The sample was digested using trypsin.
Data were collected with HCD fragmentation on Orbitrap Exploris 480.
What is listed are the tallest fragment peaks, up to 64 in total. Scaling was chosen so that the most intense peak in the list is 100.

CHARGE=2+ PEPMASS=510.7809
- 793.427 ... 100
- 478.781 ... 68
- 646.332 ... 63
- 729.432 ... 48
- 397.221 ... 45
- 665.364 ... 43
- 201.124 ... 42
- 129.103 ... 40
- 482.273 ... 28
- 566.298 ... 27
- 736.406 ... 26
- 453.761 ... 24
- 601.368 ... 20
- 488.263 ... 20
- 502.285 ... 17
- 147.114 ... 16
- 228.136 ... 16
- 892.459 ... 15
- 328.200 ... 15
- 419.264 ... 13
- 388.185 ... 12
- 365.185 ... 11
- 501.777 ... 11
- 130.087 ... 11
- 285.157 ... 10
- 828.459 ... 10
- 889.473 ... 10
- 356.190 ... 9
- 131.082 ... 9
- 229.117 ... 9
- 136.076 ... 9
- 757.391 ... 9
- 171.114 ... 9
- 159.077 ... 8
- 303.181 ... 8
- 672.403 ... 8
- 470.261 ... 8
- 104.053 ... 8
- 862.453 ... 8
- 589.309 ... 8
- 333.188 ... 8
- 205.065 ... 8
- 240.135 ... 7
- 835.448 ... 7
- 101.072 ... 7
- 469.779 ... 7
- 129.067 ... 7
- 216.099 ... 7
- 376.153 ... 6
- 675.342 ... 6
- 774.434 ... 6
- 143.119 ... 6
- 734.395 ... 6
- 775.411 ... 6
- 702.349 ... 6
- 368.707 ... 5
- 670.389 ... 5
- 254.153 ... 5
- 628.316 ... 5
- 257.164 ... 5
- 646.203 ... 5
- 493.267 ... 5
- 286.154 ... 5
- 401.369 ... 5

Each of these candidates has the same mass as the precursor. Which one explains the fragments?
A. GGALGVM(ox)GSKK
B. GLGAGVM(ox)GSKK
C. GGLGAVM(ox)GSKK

Chosen: C (GGLGAVM(ox)GSKK).

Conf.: high, 99%
Annotated peaks:
- internal-GA-CO, 101.072
- imm(M), 104.053
- internal-GA, 129.067
- y1-H2O, 129.103
- y1-NH3, 130.087
- internal-GL-CO, 143.119
- y1, 147.114
- internal-GL, 171.114
- internal-M(ox)G, 205.065
- b3, 228.136
- a4, 257.164
- b4, 285.157
- a5, 328.200
- y6++, 333.188
- b5, 356.190
- y7++, 368.707
- y8++, 397.221
- y4, 419.264
- y9++, 453.761
- parent-CH4SO++, 478.781
- y10++, 482.273
- parent-H2O++, 501.777
- y5, 566.298
- y6-CH4SO, 601.368
- y6, 665.364
- y7-CH4SO, 672.403
- y8-CH4SO, 729.432
- y7, 736.406
- y8-H2O, 775.411
- y8, 793.427
Further peaks fit a co-eluting peptide: SAGAAAQVM(ox)AK, 2+, precursor 510.76. Ions: b2 159.077, b3 216.099, y3 365.185, y7 734.395, y9 862.453